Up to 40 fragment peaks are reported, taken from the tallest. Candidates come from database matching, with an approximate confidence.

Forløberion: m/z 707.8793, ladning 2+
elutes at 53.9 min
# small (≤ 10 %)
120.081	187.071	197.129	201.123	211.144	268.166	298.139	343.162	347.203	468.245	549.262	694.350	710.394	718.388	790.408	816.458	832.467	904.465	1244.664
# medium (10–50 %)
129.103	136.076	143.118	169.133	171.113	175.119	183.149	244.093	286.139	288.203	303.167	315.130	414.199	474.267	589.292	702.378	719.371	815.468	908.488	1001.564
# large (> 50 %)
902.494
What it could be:
1) VADQVSIIDGELR, probability 99%
Monoisotopic mass: 1413.7464 Da; Error: -1.6 ppm; Share of listed intensity explained: 64%; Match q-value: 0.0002; Precursor neutral mass: 1413.744 Da; Order not fixed by the main ion series: V1-A2, G10-E11
Fragment annotation: 902.494 is y8+, 474.267 is y4+, 702.378 is y6+, 244.093 is internal DQ, 1001.564 is y9+, 414.199 is b4+, 171.113 is b2+, 175.119 is y1+, 589.292 is y5+, 288.203 is y2+, 315.130 is internal ADQ, 815.468 is y7+, 143.118 is a2+, 286.139 is b3+, 343.162 is internal DQV, 201.123 is internal SI, 816.458 is y7+ iso1, 187.071 is internal AD

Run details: Species: Mycobacterium tuberculosis TBR27. Conditions of this sample: material: inner membrane domain fraction; medium: Middlebrook 7H9 with OADC. The enzyme used for digestion was trypsin. Instrument of acquisition: Q Exactive.